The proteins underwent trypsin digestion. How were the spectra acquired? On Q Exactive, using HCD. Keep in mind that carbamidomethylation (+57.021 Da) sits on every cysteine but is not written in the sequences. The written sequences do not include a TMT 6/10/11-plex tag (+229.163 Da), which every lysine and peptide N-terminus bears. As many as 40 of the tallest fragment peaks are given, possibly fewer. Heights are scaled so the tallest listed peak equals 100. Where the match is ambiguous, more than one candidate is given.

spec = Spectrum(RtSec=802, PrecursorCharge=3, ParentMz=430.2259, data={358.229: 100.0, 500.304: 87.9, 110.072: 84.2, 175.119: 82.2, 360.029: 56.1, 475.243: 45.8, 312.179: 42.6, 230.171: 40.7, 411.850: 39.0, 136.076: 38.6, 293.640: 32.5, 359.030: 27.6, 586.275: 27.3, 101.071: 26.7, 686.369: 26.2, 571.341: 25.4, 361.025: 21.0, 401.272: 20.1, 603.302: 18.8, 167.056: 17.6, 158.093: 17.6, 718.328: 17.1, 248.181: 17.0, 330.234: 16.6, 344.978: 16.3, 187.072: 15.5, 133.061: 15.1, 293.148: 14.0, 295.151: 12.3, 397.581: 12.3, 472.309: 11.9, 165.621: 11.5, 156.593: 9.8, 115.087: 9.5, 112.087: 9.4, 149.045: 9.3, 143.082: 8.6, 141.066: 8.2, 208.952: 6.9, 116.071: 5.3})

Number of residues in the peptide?
9 residues in total.

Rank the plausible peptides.
QAAADQYHR, probability 0.99

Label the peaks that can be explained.
b1	358.229
b3	500.304
immonium H	110.072
y1	175.119
y3	475.243
y2	312.179
tag ion	230.171
immonium Y	136.076
y4-NH3 2+	293.640
y4-NH3	586.275
immonium Q	101.071
b5	686.369
b4	571.341
a2	401.272
y4	603.302
y1-NH3	158.093
y5	718.328
a1	330.234
internal AD	187.072
y2-NH3	295.151
a3	472.309
y2 2+	156.593
internal AA-CO	115.087
immonium R-NH3	112.087
internal AA	143.082

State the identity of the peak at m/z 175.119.
That's y1 at m/z 175.119, in other words the last residue (R), charge 1+.

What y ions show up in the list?
y1, y2, y3, y4 and y5.

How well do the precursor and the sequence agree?
The computed m/z is 430.2247; the error is therefore +2.8 ppm.